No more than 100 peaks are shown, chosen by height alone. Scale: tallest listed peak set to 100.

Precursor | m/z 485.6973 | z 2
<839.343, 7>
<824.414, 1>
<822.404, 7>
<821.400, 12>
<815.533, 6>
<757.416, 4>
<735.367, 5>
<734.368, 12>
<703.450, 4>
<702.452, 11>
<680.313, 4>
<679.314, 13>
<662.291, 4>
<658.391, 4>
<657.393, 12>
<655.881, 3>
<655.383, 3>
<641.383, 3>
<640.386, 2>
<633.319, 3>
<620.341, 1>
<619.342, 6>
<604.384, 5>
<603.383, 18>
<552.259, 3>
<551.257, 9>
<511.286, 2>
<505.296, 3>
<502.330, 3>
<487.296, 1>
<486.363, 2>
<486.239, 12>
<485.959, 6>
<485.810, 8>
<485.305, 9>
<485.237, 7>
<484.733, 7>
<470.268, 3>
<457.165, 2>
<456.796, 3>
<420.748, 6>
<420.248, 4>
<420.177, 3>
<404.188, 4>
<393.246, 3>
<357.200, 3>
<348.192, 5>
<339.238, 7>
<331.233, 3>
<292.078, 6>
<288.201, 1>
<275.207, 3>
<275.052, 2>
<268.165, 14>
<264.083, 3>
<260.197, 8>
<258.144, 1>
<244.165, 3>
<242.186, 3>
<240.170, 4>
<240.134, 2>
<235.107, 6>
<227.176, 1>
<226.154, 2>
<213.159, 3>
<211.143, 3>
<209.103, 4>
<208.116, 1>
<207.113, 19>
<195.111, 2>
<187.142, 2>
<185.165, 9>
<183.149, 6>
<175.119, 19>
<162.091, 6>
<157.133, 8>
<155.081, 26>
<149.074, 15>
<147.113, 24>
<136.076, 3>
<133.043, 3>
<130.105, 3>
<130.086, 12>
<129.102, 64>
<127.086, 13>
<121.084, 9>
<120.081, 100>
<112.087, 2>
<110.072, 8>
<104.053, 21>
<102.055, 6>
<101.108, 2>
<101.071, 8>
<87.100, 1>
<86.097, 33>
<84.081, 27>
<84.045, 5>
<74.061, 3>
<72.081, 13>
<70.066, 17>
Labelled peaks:
175.119 y1
404.188 y3
551.257 y4
679.314 y5
839.343 y6
420.177 y6++
292.078 b2
662.291 y5-NH3
264.083 a2
84.045 Q-NH3 immonium
101.071 Q immonium
104.053 M immonium
112.087 R-NH3 immonium
120.081 F immonium
133.043 C(cam) immonium
121.084 F immonium iso1
552.259 y4 iso1
680.313 y5 iso1
Matches:
1. MC[Carbamidomethyl]QFNDR [secure, 99%]
Mods: carbamidomethylation on C2
Elemental formula: C38H59N13O13S2
Calculated monoisotopic mass: 969.3797 Da
Bonds covered: 5 of 6
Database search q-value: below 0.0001
Protein's organism: Nasonia vitripennis
Precursor neutral mass: 969.380 Da
Further peaks fit a co-eluting peptide: FSDNSSAIK (2+), giving y1 147.113, b2 235.107, y2 260.197, y3 331.233, y5 505.296, y6 619.342, y7 734.368, y8 821.400

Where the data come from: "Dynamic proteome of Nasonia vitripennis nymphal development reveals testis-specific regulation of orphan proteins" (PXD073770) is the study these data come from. Source organism: Nasonia vitripennis. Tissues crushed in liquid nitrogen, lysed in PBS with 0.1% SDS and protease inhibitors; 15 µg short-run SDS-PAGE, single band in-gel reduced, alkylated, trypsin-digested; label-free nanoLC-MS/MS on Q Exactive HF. Cleavage enzyme: trypsin. The experiment used Q Exactive HF as its mass spectrometer.